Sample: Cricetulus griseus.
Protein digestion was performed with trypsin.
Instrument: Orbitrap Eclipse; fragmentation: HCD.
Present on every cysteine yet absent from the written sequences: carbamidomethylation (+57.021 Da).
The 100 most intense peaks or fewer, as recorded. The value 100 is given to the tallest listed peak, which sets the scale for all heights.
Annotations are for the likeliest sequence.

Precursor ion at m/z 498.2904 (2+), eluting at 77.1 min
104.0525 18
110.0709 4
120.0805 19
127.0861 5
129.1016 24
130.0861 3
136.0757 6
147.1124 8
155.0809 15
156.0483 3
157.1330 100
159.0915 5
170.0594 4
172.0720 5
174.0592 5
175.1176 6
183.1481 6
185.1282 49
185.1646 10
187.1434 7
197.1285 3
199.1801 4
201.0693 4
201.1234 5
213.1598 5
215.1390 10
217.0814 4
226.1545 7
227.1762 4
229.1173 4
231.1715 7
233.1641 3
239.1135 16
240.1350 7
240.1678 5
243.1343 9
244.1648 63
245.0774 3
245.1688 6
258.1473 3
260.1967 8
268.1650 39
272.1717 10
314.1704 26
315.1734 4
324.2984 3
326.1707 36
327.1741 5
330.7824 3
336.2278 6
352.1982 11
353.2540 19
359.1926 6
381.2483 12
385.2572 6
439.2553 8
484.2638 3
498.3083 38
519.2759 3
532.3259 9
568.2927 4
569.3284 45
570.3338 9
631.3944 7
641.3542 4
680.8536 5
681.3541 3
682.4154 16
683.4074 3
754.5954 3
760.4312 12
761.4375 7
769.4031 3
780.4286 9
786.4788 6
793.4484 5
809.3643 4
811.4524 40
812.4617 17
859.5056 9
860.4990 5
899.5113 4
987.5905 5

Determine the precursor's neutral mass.
Subtract 1.00728 from the m/z and multiply the result by 2: 994.566 Da.

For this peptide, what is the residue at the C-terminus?
The residue is lysine (K).

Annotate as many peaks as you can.
129.1016 y1-18
130.0861 y1-17
147.1124 y1
157.1330 a2
185.1282 b2
201.1234 internal-ID-28
215.1390 internal-IE-28
226.1545 y2-18
229.1173 internal-ID
243.1343 internal-IE
244.1648 y2
245.1688 y2+i
314.1704 b3
315.1734 b3+i
326.1707 internal-PID
327.1741 internal-PID+i
359.1926 y3
439.2553 internal-LPID
569.3284 y5
570.3338 y5+i
682.4154 y6
793.4484 y7-18
811.4524 y7
812.4617 y7+i

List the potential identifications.
* AIELPIDPK	0.99

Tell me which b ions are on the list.
b2 and b3.

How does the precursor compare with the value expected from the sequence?
The error is -3.7 ppm relative to the theoretical m/z of 498.2922.

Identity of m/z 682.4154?
That peak, m/z 682.4154, is y6: the last 6 residues (LPIDPK), charge 1+.